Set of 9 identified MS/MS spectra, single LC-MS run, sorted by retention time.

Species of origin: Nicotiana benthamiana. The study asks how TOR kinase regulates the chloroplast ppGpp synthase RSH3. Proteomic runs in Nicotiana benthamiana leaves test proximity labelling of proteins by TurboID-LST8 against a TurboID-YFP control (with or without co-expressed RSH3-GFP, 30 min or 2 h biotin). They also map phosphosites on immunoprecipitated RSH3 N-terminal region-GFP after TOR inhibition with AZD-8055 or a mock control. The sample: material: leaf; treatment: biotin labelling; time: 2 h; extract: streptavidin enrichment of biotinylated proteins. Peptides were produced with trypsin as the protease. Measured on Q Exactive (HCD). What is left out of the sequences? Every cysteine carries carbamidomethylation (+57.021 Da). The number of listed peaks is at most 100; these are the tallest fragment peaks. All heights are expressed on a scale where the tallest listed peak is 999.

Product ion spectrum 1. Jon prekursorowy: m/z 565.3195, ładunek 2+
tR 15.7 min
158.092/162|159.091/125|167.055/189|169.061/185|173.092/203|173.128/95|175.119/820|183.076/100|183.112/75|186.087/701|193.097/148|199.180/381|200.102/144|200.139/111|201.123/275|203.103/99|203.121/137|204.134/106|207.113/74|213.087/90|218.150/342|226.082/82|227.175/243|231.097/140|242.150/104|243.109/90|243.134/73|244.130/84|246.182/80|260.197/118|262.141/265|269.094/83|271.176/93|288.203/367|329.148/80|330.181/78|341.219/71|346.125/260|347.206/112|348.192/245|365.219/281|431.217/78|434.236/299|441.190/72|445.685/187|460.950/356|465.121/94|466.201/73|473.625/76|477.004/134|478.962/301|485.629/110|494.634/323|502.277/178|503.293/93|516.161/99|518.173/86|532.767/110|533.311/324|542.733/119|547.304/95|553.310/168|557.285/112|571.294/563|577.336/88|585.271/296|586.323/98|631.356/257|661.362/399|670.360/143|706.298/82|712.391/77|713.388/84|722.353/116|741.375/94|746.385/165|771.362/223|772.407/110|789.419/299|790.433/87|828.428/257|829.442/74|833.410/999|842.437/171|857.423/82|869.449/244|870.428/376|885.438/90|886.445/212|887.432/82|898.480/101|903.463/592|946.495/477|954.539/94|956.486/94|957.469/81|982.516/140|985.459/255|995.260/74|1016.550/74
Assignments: y1 +R (175.119); y3 +AT (347.206); y4 +S (434.236); y5 +V (533.311); y6 +Q (661.362); y7 +Q (789.419); y8 +N (903.463); y9 +L (1016.550); b2 +LL (227.175); b3 +N (341.219); y1-NH3 (158.092); y3-NH3 (330.181); y8-NH3 (886.445); a2 (199.180)
Possible sequences:
  LLNQQVSATR	firm
Theoretical neutral mass: 1128.6251 Da
Precursor error: -0.6 ppm
Bonds covered: 8 of 9
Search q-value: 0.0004
Precursor neutral mass: 1128.624 Da
Residues the ladder does not order: A8-T9
Apparently also in the isolation window: GQISDQLQSR (2+, m/z 566.29): b2 (186.087); y4 (503.293); y5 (631.356); y7 (833.410); b8 (870.428); y8 (946.495); b9 (957.469)

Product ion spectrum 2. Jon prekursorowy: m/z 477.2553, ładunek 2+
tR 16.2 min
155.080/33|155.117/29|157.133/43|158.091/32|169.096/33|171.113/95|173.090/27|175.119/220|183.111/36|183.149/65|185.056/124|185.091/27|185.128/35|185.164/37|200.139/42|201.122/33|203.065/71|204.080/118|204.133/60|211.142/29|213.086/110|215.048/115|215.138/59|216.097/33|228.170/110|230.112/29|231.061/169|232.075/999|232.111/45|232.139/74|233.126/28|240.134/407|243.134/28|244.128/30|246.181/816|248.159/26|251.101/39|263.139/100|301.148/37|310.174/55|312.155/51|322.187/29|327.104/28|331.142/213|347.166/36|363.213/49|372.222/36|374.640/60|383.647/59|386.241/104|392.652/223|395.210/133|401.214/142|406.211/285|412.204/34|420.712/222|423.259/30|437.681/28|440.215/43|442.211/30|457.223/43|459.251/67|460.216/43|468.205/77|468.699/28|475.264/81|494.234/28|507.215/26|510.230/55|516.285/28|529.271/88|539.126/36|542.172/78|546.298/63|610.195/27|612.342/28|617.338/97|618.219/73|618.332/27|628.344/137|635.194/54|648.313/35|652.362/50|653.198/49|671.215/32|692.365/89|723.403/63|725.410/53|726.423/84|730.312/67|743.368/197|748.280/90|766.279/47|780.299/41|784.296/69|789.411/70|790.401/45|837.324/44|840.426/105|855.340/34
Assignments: y1 +R (175.119); y3 +PE (401.214); y4 +Q (529.271); y5 +V (628.344); y6 +D (743.368); y7 +P (840.426); y7++ (420.712); b2 +LP (211.142); y1-NH3 (158.091); y7-NH3++ (412.204); a2 (183.149)
Possible sequences:
  LPDVQPER	good
Theoretical neutral mass: 952.4978 Da
Precursor error: -1.8 ppm
Bonds covered: 6 of 7
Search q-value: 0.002
Precursor neutral mass: 952.496 Da
Residues the ladder does not order: P6-E7

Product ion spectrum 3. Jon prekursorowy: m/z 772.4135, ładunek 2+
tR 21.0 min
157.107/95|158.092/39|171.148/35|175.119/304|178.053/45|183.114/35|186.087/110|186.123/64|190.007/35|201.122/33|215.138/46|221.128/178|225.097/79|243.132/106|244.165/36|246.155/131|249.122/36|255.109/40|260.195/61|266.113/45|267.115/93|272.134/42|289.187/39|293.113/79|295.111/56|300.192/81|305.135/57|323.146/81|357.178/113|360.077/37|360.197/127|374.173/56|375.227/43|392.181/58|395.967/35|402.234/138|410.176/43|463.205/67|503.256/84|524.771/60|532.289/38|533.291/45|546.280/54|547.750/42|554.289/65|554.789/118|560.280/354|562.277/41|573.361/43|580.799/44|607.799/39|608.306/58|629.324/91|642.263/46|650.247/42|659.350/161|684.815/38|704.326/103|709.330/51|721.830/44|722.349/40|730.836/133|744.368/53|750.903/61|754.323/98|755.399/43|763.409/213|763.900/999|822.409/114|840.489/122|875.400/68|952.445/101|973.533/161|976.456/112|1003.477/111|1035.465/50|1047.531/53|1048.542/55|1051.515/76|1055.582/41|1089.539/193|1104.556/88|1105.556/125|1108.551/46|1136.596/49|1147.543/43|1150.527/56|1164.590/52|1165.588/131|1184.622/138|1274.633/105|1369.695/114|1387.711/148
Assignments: y1 +R (175.119); y3 +AN (360.197); y6 +NTE (704.326); y9 +GLE (1003.477); y12 +ASI (1274.633); y13 +L (1387.711); b8 (840.489); b10 +NT (1055.582); b11 +E (1184.622); b13 +AN (1369.695); y1-H2O (157.107); y1-NH3 (158.092); y2-NH3 (272.134); precursor-H2O++ (763.409); precursor-NH3++ (763.900)
Possible sequences:
  RLASIGLENTEANR	firm
Theoretical neutral mass: 1542.8114 Da
Precursor error: +0.7 ppm
Bonds covered: 7 of 13
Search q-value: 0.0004
Precursor neutral mass: 1542.812 Da
Residues the ladder does not order: A3-I5, G6-E8, N9-T10, A12-N13
Apparently also in the isolation window: IENVLTTEQDPSAK (2+, m/z 772.89): b2 (243.132); b3 (357.178); y4 (402.234); y9 (976.456); y10 (1089.539)

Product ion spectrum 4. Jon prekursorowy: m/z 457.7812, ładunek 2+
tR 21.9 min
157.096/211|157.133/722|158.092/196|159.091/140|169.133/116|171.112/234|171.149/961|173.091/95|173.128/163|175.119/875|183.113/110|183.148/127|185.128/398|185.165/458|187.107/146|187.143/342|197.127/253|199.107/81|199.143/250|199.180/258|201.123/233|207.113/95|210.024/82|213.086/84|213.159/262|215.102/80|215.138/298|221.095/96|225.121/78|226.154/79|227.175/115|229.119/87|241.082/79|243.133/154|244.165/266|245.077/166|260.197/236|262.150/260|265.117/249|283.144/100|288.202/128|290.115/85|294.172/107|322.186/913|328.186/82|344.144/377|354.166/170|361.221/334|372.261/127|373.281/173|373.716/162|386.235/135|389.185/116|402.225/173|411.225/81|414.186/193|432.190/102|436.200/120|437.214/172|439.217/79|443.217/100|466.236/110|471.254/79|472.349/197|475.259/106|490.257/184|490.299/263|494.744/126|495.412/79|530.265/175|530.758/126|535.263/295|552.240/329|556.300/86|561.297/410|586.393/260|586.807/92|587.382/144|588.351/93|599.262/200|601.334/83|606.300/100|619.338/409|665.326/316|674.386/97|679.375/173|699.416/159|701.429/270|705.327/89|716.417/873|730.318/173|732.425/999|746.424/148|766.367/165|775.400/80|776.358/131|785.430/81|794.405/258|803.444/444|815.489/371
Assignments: y2 +IK (260.197); y3 +L (373.281); y4 +V (472.349); y5 +D (587.382); y6 +E (716.417); y7 +V (815.489); b2 +VV (199.143); b3 +E (328.186); b4 +D (443.217); a2 (171.149)
Possible sequences:
  VVEDVLIK	firm
Theoretical neutral mass: 913.5484 Da
Precursor error: -0.6 ppm
Bonds covered: 6 of 7
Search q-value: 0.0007
Precursor neutral mass: 913.548 Da
Residues the ladder does not order: I7-K8

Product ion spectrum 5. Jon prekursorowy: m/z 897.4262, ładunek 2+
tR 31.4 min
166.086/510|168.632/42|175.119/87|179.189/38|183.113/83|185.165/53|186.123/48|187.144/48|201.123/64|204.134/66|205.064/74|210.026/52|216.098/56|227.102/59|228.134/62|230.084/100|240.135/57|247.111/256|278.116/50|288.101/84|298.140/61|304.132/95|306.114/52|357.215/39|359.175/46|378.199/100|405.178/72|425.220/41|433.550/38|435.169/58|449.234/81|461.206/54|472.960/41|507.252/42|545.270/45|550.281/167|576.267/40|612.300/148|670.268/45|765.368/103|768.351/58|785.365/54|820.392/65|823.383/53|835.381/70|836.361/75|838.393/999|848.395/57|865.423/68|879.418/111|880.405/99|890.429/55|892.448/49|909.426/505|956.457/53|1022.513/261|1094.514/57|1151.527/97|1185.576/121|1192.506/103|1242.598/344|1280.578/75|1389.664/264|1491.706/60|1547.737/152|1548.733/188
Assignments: y2 +GK (204.134); y4 +SS (378.199); y5 +A (449.234); y6 +Y (612.300); y8 +PE (838.393); y9 +A (909.426); y10 +L (1022.513); y11 +Y (1185.576); y12 +G (1242.598); y13 +F (1389.664); y15 +GT (1547.737); b2 +VM(ox) (247.111); b3 +G (304.132); b4 +T (405.178); b9 (956.457); y2-H2O (186.123); y15-H2O++ (765.368); b2-CH4SO (183.113); b3-CH4SO (240.135); b6-CH4SO (545.270); precursor-CH4SO++ (865.423); int. M(ox)G (205.064); int. PE (227.102); int. M(ox)GT-H2O (288.101); int. APE (298.140); int. M(ox)GT (306.114); y15 iso1 (1548.733)
Possible sequences:
  VM(ox)GTFGYLAPEYASSGK	firm
Theoretical neutral mass: 1792.8342 Da
Precursor error: +2.0 ppm
Bonds covered: 12 of 16
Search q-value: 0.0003
Precursor neutral mass: 1792.838 Da
Residues the ladder does not order: V1-M2, P10-E11, G16-K17

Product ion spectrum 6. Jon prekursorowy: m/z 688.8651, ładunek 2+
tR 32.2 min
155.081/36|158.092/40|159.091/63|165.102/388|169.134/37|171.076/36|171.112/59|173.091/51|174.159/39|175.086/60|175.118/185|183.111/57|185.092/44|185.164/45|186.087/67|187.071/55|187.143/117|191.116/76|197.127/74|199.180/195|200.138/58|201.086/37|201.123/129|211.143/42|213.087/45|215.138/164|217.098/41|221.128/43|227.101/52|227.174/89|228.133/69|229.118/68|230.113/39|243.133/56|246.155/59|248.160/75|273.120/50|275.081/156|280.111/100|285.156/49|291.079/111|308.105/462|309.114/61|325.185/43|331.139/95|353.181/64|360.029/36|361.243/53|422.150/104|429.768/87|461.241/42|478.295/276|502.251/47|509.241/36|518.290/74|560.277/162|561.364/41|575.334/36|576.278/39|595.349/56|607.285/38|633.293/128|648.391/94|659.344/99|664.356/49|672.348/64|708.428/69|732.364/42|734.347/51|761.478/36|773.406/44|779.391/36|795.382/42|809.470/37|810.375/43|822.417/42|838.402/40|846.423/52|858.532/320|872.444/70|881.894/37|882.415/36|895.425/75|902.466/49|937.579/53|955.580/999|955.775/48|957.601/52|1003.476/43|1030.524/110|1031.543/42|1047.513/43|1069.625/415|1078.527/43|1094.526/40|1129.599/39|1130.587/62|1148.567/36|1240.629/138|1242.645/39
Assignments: y2 +TK (248.160); y3 +I (361.243); y5 +SI (561.364); y6 +S (648.391); y7 +L (761.478); y8 +P (858.532); y8++ (429.768); y9 +P (955.580); y9++ (478.295); y10 +N (1069.625); b2 +FC (308.105); b3 +N (422.150); y9-H2O (937.579); a2 (280.111); int. PPLSSI (595.349)
Possible sequences:
  FCNPPLSSIITK	firm
Theoretical neutral mass: 1375.7170 Da
Precursor error: -1.0 ppm
Bonds covered: 8 of 11
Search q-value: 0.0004
Precursor neutral mass: 1375.716 Da
Residues the ladder does not order: F1-C2, S8-I9, T11-K12

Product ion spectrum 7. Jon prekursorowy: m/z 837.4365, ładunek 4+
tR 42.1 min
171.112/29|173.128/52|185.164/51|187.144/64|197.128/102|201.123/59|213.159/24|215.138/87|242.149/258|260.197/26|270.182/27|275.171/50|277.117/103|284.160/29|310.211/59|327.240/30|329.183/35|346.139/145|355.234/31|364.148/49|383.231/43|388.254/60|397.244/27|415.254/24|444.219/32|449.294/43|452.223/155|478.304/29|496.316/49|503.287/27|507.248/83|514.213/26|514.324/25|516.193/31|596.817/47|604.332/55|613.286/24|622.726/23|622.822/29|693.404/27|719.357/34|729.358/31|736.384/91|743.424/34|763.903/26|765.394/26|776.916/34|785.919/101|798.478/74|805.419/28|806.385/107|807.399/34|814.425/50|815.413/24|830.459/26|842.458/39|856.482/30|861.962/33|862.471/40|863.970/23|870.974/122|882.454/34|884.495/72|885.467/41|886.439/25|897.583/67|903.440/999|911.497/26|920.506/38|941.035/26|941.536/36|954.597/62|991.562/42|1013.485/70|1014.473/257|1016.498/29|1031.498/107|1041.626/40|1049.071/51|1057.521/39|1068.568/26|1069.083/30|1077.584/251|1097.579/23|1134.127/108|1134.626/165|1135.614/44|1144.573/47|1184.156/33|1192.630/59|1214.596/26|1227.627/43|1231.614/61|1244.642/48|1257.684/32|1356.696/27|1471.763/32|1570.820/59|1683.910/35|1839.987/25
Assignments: y3 +GAK (275.171); y4 +L (388.254); y5 +D (503.287); y6 +T (604.332); y7 +D (719.357); y8 +S (806.385); y9 +P (903.440); y9++ (452.223); y10 +Q (1031.498); y11 +I (1144.573); y12 +S (1231.614); b2 +IT (215.138); b4 +LS (415.254); b5 +V (514.324); b7 +TQ (743.424); b8 +S (830.459); b14 (1471.763); b14++ (736.384); b15 +V (1570.820); b15++ (785.919); b16 +I (1683.910); b16++ (842.458); b17++ +G (870.974); b18 +V (1839.987); b18++ (920.506); y2-NH3 (201.123); y10-H2O (1013.485); y10-NH3 (1014.473); y10-H2O++ (507.248); y12-NH3 (1214.596); b2-H2O (197.128); b3-H2O (310.211); b4-H2O (397.244); b5-H2O (496.316); b9-NH3 (941.536); b15-H2O++ (776.916); b17-H2O++ (861.962); b18-H2O++ (911.497); a2 (187.144); int. IG (171.112); int. VI-CO (185.164); int. VI (213.159); int. VIG (270.182); int. FE (277.117); int. VTQ (329.183); int. FES-H2O (346.139); int. FES (364.148); int. PETGE (514.213); int. PSDTD (516.193); int. PETGEV (613.286); b17-H2O++ iso1 (862.471)
Possible sequences:
  ITLSVTQSKPETGEVIGVFESIQPSDTDLGAK	firm
Theoretical neutral mass: 3345.7191 Da
Precursor error: -0.7 ppm
Bonds covered: 20 of 31
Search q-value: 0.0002
Precursor neutral mass: 3345.717 Da
Residues the ladder does not order: I1-T2, L3-S4, T6-Q7, K9-E14, F19-E20, G30-K32
Apparently also in the isolation window: AAVIGDTIGDPLKDTSGPSLNILIK (3+, m/z 836.80): b3 (242.149); y2 (260.197); b4 (355.234); y9 (954.597); y10 (1041.626)

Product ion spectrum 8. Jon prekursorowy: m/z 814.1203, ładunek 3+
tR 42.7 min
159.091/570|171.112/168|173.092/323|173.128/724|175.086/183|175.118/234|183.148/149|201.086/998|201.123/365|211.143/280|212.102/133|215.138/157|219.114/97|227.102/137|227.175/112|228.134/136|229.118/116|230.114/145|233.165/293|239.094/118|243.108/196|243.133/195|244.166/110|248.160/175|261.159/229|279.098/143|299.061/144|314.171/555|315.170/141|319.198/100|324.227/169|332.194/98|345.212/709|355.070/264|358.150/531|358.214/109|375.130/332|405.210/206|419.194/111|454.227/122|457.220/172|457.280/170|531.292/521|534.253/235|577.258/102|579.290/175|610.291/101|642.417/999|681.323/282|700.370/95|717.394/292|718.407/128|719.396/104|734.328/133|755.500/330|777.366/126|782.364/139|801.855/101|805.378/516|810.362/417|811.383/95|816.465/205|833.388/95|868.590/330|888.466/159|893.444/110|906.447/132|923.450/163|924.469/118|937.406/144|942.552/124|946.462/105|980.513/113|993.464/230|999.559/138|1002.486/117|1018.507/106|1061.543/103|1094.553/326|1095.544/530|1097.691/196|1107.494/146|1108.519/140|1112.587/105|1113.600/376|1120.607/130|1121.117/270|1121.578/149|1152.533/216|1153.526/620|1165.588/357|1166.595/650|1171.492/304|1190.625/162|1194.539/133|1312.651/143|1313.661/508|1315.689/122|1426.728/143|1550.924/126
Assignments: y2 +TK (248.160); y3 +A (319.198); y6 +PLL (642.417); y7 +I (755.500); y8 +L (868.590); y10 +TQ (1097.691); y14 (1550.924); y18++ (999.559); y20++ +NQ (1120.607); b2 +TV (201.123); b3 +N (315.170); a2 (173.128); y20++ iso1 (1121.117)
Possible sequences:
  TVNQDGFKPNLETQLIPLLATK	good
Theoretical neutral mass: 2439.3373 Da
Precursor error: +0.7 ppm
Bonds covered: 10 of 21
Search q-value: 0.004
Precursor neutral mass: 2439.339 Da
Residues the ladder does not order: T1-V2, D5-K8, P9-E12, T13-Q14, P17-L19, T21-K22
Apparently also in the isolation window: AELFADYVSVWPTK (2+, m/z 813.41): b2 (201.086); b3 (314.171); y3 (345.212); y4 (531.292); y6 (717.394); b7 (810.362); y7 (816.465); y9 (1094.553); y10 (1165.588); y11 (1312.651)

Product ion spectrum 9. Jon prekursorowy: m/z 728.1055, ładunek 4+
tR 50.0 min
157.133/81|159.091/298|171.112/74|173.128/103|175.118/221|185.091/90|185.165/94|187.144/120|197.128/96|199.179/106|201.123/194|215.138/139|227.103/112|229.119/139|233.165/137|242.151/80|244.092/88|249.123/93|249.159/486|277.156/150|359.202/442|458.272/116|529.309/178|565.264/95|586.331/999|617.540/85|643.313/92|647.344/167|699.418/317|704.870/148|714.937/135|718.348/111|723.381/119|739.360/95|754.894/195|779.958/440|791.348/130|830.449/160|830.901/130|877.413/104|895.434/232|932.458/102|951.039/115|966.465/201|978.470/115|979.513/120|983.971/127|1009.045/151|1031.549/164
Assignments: y1 +R (175.118); y3 +PS (359.202); y4 +V (458.272); y5 +A (529.309); y6 +G (586.331); y7 +L (699.418); y8 +M (830.449); b2 +YI (277.156); a2 (249.159); int. LGA (242.151)
Possible sequences:
  YIPSNTFSYYDQVLDTTAMLGAVPSR	good
Theoretical neutral mass: 2908.3953 Da
Precursor error: -0.8 ppm
Bonds covered: 8 of 25
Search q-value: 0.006
Precursor neutral mass: 2908.393 Da
Residues the ladder does not order: Y1-I2, P3-A18, P24-S25